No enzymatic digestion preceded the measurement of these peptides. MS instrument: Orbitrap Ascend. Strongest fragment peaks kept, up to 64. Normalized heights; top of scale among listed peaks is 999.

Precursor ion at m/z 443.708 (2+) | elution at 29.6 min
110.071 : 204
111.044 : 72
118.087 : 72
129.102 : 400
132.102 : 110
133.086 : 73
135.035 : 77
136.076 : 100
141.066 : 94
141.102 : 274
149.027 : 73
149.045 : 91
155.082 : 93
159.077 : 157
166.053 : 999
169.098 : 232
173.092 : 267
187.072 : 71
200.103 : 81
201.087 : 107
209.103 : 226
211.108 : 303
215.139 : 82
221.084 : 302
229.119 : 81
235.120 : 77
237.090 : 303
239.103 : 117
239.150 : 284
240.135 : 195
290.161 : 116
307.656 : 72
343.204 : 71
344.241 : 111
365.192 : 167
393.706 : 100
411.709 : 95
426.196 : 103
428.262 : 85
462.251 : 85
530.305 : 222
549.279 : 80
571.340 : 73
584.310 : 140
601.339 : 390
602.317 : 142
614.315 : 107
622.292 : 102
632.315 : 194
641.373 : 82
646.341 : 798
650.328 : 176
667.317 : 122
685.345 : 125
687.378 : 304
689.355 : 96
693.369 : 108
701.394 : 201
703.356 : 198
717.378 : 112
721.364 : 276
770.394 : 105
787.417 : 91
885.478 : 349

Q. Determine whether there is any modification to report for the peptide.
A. Yes - oxidation on M9.

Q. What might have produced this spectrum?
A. HAVGPSTAM(ox), probability 0.99

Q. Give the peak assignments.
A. {"Imm-H": 110.071, "y1": 166.053, "y2-CH4SO": 173.092, "b2": 209.103, "y2": 237.090, "b3-H2O": 290.161, "b4": 365.192, "precursor-CH4SO^2": 411.709, "b5": 462.251, "b6": 549.279, "y7-CH4SO": 614.315, "b7-H2O": 632.315, "b7": 650.328, "a8": 693.369, "b8-H2O": 703.356, "b8": 721.364}

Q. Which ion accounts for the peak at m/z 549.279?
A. m/z 549.279: b6, the first 6 residues (HAVGPS), charge 1+.

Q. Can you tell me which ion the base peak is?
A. At m/z 166.053 the ion is y1, which denotes the last residue (M), charge 1+.